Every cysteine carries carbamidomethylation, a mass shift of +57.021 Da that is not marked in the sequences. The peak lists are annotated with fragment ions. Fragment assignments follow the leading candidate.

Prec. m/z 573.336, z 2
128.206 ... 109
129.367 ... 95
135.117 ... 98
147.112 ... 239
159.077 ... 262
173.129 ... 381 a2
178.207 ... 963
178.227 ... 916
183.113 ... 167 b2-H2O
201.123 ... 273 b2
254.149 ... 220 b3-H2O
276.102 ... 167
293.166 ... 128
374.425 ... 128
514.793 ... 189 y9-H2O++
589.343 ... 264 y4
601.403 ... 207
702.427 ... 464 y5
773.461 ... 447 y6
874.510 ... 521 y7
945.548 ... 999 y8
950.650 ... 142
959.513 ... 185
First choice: VTATALK(+114.04)TAR
Match probability: 99%
Mods: a diglycine remnant of ubiquitin on K7 | Calculated mass: 1144.6564 Da | Cleavages seen: 5 of 9 | Order taken from the database: V1-T2, K7-R10

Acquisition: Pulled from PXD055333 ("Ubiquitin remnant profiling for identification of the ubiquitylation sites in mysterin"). Derived from Homo sapiens. Digestion protease: trypsin. Spectra were acquired by HCD fragmentation; the instrument was Orbitrap Fusion Lumos.